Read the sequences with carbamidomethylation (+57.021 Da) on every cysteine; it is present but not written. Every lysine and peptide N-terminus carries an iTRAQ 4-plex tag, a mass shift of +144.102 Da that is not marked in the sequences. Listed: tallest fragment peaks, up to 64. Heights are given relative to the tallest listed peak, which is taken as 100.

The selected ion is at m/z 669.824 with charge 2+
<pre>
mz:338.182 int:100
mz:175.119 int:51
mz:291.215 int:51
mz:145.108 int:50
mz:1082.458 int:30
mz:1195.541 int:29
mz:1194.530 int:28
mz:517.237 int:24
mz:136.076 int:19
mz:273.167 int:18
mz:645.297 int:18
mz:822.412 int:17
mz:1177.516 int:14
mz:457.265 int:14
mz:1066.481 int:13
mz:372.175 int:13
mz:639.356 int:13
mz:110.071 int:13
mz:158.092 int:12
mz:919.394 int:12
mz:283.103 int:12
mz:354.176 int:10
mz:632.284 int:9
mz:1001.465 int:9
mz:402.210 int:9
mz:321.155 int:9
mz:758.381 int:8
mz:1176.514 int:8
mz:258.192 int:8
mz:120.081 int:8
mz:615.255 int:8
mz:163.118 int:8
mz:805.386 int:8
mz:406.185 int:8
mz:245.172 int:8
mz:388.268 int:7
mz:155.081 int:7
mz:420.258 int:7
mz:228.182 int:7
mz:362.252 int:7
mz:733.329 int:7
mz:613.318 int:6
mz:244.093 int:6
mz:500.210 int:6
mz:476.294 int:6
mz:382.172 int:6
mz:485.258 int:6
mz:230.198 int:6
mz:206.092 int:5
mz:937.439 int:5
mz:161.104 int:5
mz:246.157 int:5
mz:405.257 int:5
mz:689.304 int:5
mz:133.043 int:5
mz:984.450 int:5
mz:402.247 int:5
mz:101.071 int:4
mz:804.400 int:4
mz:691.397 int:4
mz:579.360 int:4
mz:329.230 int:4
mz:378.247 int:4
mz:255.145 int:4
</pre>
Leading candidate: QEDQLQDYR 0.99
Mods: only the fixed ones
Molecular formula: C53[13C]3H87N16[15N]O21
Calculated mass: 1337.6333 Da
Bond coverage: 7 of 8
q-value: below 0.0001
Measured neutral mass: 1337.633 Da
Order taken from the database: Q6-D7
Ions assigned: 101.071 = imm. Q; 136.076 = imm. Y; 145.108 = whole tag; 158.092 = y1-NH3; 175.119 = y1; 244.093 = int DQ; 245.172 = a1; 273.167 = b1; 321.155 = y2-NH3; 338.182 = y2; 402.210 = b2; 500.210 = b3-NH3; 517.237 = b3; 645.297 = b4; 758.381 = b5; 804.400 = y6-H2O; 805.386 = y6-NH3; 822.412 = y6; 937.439 = y7; 1001.465 = b7; 1066.481 = y8

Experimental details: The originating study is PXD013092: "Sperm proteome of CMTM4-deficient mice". The material is from Mus musculus. The protease used was trypsin. Acquired on Q Exactive.